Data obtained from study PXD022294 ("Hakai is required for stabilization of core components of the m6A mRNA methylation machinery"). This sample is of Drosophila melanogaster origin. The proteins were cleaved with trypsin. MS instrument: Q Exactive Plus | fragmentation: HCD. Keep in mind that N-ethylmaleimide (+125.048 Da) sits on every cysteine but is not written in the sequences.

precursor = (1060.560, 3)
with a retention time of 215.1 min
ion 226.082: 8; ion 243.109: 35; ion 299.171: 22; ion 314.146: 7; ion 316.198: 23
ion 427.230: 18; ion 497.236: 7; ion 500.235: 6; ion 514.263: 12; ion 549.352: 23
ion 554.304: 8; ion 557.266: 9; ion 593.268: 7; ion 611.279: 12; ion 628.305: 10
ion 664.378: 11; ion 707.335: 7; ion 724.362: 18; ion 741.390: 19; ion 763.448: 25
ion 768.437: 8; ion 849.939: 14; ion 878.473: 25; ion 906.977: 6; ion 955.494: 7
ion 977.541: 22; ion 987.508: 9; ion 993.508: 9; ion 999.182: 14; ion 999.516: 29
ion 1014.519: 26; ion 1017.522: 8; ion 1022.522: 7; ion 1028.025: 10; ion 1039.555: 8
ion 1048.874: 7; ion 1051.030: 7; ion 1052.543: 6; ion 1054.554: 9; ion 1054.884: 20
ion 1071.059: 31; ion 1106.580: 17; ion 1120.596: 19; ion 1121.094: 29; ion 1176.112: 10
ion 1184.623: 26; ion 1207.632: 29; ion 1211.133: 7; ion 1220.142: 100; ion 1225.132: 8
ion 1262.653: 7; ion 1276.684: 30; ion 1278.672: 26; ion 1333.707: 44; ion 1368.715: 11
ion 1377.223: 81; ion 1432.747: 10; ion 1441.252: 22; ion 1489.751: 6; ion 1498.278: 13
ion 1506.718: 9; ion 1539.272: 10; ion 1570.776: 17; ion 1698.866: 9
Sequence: LANQSNIAQVLSELKEYATEVDVDFVRK
Conf.: very high, 99%
Chemical formula: C140H227N37O47 | Matched intensity: 84% | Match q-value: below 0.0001 | Protein: AP complex subunit beta (AP-1-2beta, Q24253) | Protein positions: 346-373 | Species: Drosophila melanogaster | Residues the ladder does not order: L1-A2, S12-E13, E16-Y17, F25-K28
Peak identities:
549.35,y4
664.38,y5
763.45,y6
878.47,y7
977.54,y8
1106.58,y9
1207.63,y10
1278.67,y11
1570.78,y13
1698.87,y14
849.94,y14²⁺
1014.52,y17²⁺
1071.06,y18²⁺
1120.60,y19²⁺
1184.62,y20²⁺
1220.14,y21²⁺
1276.68,y22²⁺
1333.71,y23²⁺
1377.22,y24²⁺
1441.25,y25²⁺
1498.28,y26²⁺
999.18,y26³⁺
299.17,b3
427.23,b4
514.26,b5
628.31,b6
741.39,b7
1039.56,b10
1368.72,b13
1176.11,y20-NH3²⁺
1211.13,y21-H2O²⁺
1432.75,y25-NH3²⁺
1489.75,y26-NH3²⁺
497.24,b5-NH3
611.28,b6-NH3
724.36,b7-NH3
1022.52,b10-NH3
1054.55,precursor-H2O³⁺
1054.88,precursor-NH3³⁺
243.11,NQ internal
314.15,ANQ internal
999.52,y26³⁺ M+1
1121.09,y19²⁺ M+1
Apparently also in the isolation window: GALEEIEDM[Oxidation]FSITLEHLR, charge 2, m/z 1060.02; its peaks: b5 500.24, y4 554.30, y6 768.44, y10 1262.65, y12 1506.72